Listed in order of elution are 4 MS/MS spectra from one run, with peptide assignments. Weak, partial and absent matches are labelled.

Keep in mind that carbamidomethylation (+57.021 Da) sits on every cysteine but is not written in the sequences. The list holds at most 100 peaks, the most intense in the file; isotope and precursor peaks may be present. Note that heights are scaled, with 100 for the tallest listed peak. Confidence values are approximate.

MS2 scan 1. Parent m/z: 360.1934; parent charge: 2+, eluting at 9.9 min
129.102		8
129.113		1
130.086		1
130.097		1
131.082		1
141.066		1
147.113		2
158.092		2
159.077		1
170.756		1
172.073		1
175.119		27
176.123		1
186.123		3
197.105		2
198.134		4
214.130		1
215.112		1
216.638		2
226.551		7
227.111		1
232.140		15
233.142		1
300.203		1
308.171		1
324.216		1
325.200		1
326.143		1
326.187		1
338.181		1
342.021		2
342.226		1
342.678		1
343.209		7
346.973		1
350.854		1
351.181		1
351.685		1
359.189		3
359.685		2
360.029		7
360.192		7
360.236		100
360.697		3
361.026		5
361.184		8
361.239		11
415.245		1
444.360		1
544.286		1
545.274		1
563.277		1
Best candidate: no peptide assigned
Measured neutral mass: 718.372 Da

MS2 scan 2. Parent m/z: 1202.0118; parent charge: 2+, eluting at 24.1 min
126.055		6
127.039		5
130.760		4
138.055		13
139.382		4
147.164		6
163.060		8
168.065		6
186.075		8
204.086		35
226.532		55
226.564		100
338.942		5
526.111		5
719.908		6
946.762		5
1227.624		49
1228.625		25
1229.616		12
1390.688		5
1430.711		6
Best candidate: unknown
Measured neutral mass: 2402.009 Da

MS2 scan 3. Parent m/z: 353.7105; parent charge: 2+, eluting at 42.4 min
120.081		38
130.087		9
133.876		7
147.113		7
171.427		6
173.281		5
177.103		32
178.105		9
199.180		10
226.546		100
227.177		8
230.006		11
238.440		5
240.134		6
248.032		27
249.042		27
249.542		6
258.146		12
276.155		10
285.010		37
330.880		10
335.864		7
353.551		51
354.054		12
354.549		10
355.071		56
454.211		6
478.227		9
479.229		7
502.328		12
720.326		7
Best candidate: no reliable match
Measured neutral mass: 705.406 Da

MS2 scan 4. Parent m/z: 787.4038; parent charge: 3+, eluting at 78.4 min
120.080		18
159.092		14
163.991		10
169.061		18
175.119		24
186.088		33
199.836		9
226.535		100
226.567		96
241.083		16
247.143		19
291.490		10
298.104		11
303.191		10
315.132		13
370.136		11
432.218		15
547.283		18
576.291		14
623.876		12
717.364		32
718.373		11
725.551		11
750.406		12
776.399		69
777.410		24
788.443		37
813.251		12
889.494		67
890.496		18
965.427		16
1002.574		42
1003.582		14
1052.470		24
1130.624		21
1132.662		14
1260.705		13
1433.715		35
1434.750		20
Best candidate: unknown
Measured neutral mass: 2359.190 Da

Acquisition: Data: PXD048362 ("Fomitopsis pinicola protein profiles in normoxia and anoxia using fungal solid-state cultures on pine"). The sample derives from Fomitopsis pinicola. Peptides were generated by digestion with trypsin. The data come from Orbitrap Exploris 480.